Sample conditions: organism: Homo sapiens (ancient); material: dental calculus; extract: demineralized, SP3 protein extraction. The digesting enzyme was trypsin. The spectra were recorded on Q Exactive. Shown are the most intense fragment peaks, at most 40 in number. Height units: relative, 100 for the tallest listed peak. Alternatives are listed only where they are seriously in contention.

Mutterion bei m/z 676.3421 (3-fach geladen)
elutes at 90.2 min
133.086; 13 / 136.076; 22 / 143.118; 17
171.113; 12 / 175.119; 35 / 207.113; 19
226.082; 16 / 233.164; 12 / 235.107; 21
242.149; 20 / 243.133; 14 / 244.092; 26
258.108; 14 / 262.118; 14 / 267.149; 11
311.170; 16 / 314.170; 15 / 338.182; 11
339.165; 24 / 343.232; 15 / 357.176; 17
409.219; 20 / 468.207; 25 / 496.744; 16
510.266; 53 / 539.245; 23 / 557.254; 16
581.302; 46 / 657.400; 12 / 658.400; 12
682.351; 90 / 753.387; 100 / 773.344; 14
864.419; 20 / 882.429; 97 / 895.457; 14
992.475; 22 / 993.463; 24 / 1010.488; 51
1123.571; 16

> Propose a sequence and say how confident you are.
ENLEAISFLQEATATAYR [99%]

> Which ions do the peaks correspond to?
immonium Y (136.076) | y1 (175.119) | int(SF-28) (207.113) | b2-18 (226.082) | int(SF) (235.107) | int(LQ) (242.149) | int(LE) (243.133) | b2 (244.092) | int(QE) (258.108) | int(LEA) (314.170) | y2 (338.182) | b3-18 (339.165) | b3 (357.176) | y3 (409.219) | b4-18 (468.207) | y9-18^2 (496.744) | y4 (510.266) | b5-18 (539.245) | b5 (557.254) | y5 (581.302) | y6 (682.351) | y7 (753.387) | y8-18 (864.419) | y8 (882.429) | y9-18 (992.475) | y9-17 (993.463) | y9 (1010.488) | y10 (1123.571)

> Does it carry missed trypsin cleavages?
No missed sites.